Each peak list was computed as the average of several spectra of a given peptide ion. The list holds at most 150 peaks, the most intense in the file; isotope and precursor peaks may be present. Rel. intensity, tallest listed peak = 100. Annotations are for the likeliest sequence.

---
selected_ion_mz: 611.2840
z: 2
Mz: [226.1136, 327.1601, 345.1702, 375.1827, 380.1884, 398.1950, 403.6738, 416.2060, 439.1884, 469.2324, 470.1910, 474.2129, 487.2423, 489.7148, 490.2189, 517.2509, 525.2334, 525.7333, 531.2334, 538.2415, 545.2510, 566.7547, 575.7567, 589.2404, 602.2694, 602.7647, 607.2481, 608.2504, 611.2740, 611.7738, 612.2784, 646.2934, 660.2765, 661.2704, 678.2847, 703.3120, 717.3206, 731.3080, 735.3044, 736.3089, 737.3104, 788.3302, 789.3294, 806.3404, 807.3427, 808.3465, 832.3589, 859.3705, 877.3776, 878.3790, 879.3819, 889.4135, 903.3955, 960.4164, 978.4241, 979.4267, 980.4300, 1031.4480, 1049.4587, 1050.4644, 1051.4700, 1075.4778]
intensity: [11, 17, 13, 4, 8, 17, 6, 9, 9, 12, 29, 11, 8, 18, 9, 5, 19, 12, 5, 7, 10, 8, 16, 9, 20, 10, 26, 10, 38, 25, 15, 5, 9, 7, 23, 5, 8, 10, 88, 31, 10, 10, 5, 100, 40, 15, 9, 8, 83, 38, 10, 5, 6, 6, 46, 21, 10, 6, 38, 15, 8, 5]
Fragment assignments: 470.1910 (y4+), 607.2481 (y5+), 678.2847 (y6+), 735.3044 (y7+), 806.3404 (y8+), 403.6738 (y8++), 877.3776 (y9+), 439.1884 (y9++), 978.4241 (y10+), 489.7148 (y10++), 1049.4587 (y11+), 525.2334 (y11++), 575.7567 (y12++), 345.1702 (b4+), 416.2060 (b5+), 487.2423 (b6+), 889.4135 (b10+), 1075.4778 (b12+), 538.2415 (b12++), 589.2404 (y5-H2O+), 660.2765 (y6-H2O+), 788.3302 (y8-H2O+), 859.3705 (y9-H2O+), 960.4164 (y10-H2O+), 1031.4480 (y11-H2O+), 566.7547 (y12-H2O++), 226.1136 (b3-H2O+), 327.1601 (b4-H2O+), 398.1950 (b5-H2O+), 469.2324 (b6-H2O+), 602.2694 (prec-H2O++), 611.2740 (prec++), 490.2189 (y10++ isotope), 525.7333 (y11++ isotope), 602.7647 (prec-H2O++ isotope), 608.2504 (y5+ isotope), 611.7738 (prec++ isotope), 612.2784 (prec++ 2nd isotope), 661.2704 (y6-H2O+ isotope), 736.3089 (y7+ isotope), 737.3104 (y7+ 2nd isotope), 789.3294 (y8-H2O+ isotope), 807.3427 (y8+ isotope), 808.3465 (y8+ 2nd isotope), 878.3790 (y9+ isotope), 879.3819 (y9+ 2nd isotope), 979.4267 (y10+ isotope), 980.4300 (y10+ 2nd isotope), 1050.4644 (y11+ isotope), 1051.4700 (y11+ 2nd isotope)
Potential peptides: {"ATATAAGAHHGEQ": "very strong, 99%"}
Modified residues: none
Share of listed intensity explained: 92%
Backbone bonds with an ion: 11 of 12
Order not fixed by the main ion series: G11-E12

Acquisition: organism=Zea mays. Fragment ions were generated by CID.